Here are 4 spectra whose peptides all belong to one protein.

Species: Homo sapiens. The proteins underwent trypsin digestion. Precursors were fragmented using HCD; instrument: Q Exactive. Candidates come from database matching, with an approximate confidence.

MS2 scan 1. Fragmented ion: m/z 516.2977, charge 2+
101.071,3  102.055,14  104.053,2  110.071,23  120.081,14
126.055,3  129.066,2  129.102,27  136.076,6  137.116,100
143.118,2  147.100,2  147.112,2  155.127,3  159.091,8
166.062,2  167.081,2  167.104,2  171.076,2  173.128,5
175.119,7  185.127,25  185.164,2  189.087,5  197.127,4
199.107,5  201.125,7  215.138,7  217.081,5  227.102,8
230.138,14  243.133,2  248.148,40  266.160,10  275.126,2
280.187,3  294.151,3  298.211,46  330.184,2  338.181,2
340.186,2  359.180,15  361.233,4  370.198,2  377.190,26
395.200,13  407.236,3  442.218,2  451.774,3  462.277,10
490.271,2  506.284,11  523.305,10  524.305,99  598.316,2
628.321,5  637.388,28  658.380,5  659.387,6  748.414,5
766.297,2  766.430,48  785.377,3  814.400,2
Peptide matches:
  EK[+8.0142]EIPELR[+10.0083], confident, 99%
Ions assigned: y4 (524.305) | y6 (766.430) | y2 (298.211) | b2-H2O (248.148) | y5 (637.388) | b3-H2O (377.190) | y1 (185.127) | b6-NH3++ (359.180) | a1 (102.055) | b3 (395.200) | b2 (266.160) | internal-PE (227.102) | internal-EI-CO (215.138) | y6-H2O (748.414) | internal-PE-CO (199.107) | y7++ (451.774) | internal-EIP (340.186) | b4-H2O (490.271) | internal-EI (243.133)

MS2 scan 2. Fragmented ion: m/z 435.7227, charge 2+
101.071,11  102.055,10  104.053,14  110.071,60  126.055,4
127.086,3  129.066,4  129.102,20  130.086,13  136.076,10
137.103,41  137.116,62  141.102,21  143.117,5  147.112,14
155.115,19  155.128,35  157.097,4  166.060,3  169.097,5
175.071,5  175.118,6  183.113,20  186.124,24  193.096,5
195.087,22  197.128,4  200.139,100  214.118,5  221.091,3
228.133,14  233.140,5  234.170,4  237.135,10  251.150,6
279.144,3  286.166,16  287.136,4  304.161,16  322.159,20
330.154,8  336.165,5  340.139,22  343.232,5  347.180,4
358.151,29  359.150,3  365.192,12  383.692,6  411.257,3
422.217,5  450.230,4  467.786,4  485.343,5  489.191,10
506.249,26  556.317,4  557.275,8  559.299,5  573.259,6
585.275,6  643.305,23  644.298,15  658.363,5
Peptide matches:
  NIHGYMK[+8.0142], fairly confident, 95%
Ions assigned: a2 (200.139) | y1-H2O (137.116) | H immonium (110.071) | y1 (155.128) | internal-HGY (358.151) | y4 (506.249) | y5 (643.305) | y5++ (322.159) | y2 (286.166) | M immonium (104.053) | b2 (228.133) | b3 (365.192) | Y immonium (136.076) | internal-HGYM (489.191) | b5 (585.275) | b4 (422.217) | b3-H2O (347.180)

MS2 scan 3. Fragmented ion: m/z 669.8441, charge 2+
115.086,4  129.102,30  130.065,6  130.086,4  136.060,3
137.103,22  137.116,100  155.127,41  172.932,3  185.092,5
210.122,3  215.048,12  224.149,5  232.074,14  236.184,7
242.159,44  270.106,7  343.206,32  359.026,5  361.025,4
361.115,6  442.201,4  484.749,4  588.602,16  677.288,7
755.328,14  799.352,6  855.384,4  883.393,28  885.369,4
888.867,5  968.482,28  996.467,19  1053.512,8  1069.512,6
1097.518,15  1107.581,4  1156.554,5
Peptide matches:
  AC[+57.0215]EIR[+10.0083]DQITSK[+8.0142], confident, 99%
Ions assigned: y1-H2O (137.116) | y2 (242.159) | y1 (155.127) | y3 (343.206) | a8 (968.482) | b7 (883.393) | b8 (996.467) | b9 (1097.518) | b6 (755.328) | b2 (232.074) | b3 (361.115) | y2-H2O (224.149) | b7++ (442.201)

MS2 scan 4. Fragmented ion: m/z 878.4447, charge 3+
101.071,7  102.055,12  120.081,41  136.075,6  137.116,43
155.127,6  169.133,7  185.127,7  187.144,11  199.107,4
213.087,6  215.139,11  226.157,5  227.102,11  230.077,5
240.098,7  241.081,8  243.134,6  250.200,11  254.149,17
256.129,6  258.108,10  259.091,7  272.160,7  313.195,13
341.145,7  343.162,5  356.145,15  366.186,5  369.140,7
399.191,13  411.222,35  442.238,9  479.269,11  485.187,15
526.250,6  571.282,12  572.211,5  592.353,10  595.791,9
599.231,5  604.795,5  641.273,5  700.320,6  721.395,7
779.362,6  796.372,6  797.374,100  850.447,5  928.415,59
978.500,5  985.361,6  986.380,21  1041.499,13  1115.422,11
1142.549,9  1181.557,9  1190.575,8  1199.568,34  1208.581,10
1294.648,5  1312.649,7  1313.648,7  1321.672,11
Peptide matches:
  LK[+8.0142]NDIEEQETLLGTIMPEEESAK[+8.0142], confident, 99%
Ions assigned: y7 (797.374) | y8 (928.415) | y1-H2O (137.116) | y11 (1199.568) | internal-LGT-H2O (254.149) | internal-PEEE (485.187) | internal-PEE (356.145) | y9 (1041.499) | y7++ (399.191) | y3 (313.195) | y5 (571.282) | E immonium (102.055) | b11 (1321.672) | internal-TL-CO (187.144) | internal-PE (227.102) | internal-TL (215.139) | b4 (479.269) | b2 (250.200) | b10 (1208.581) | internal-EQ (258.108) | b5 (592.353) | y4 (442.238) | y11-H2O (1181.557) | b10-H2O++ (595.791) | y10 (1142.549) | internal-EE-H2O (241.081) | b10-H2O (1190.575) | Q immonium (101.071) | internal-LGT (272.160) | b6 (721.395) | internal-EQ-H2O (240.098) | internal-EE (259.091) | y12 iso1 (1313.648) | y12 (1312.649) | internal-IE (243.134) | y7-H2O (779.362) | y1 (155.127) | y6 (700.320) | y12-H2O (1294.648) | internal-NDI (343.162) | internal-ND (230.077) | b8 (978.500) | internal-K[+8.0142]ND (366.186) | b10++ (604.795) | internal-PE-CO (199.107)

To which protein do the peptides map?
DNA repair protein RAD50 (RAD50, Q92878).

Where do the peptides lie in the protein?
ACEIRDQITSK (220-230), EKEIPELR (744-751), LKNDIEEQETLLGTIMPEEESAK (764-786), NIHGYMK (953-959).

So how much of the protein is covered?
49/1312 residues (4%).